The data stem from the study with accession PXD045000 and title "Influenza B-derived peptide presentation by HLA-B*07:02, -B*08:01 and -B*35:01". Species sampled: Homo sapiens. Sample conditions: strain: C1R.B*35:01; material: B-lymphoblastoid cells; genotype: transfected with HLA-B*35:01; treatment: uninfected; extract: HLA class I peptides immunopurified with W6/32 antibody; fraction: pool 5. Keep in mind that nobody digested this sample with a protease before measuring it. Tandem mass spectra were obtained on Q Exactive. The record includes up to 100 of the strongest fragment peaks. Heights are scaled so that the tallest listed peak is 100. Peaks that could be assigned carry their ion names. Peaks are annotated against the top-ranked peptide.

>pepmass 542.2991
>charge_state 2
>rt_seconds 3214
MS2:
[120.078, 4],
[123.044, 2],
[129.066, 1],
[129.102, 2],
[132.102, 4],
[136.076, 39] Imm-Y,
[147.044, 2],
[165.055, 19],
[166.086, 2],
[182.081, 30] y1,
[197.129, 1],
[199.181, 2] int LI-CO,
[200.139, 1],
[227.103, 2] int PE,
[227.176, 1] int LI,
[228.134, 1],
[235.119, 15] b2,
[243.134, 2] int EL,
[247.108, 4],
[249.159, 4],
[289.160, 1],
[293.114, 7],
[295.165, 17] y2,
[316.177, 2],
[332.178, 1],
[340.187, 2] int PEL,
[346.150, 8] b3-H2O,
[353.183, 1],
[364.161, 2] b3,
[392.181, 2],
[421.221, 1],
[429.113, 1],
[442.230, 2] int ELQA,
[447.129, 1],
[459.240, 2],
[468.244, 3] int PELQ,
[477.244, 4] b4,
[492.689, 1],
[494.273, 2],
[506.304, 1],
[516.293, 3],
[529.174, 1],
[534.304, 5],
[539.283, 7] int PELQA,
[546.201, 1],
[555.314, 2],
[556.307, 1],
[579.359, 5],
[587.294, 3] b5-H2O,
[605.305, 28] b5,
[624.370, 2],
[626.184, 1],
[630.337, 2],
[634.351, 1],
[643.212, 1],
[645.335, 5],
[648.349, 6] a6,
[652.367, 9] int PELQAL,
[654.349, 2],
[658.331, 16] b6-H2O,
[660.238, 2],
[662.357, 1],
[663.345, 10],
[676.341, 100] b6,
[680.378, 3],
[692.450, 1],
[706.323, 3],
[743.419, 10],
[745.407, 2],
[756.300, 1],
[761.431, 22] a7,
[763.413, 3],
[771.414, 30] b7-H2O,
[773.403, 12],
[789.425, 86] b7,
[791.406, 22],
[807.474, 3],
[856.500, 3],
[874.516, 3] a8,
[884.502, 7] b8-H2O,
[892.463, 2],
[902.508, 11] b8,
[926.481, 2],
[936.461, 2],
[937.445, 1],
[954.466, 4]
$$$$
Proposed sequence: HPELQALIY
How sure: almost certain
Modified residues: none
Calculated mass: 1082.5760 Da
Explained intensity: 70%
Bond coverage: 7 of 8
Protein match: Kinesin-like protein KIF21B (KIF21B, O75037)
Order not fixed by the main ion series: H1-P2
Likely co-fragmented peptide: HPVSLEQYL [z=2] - y1 132.102, b4 421.221, b5 534.304, b6 663.345, b7 791.406, b8 954.466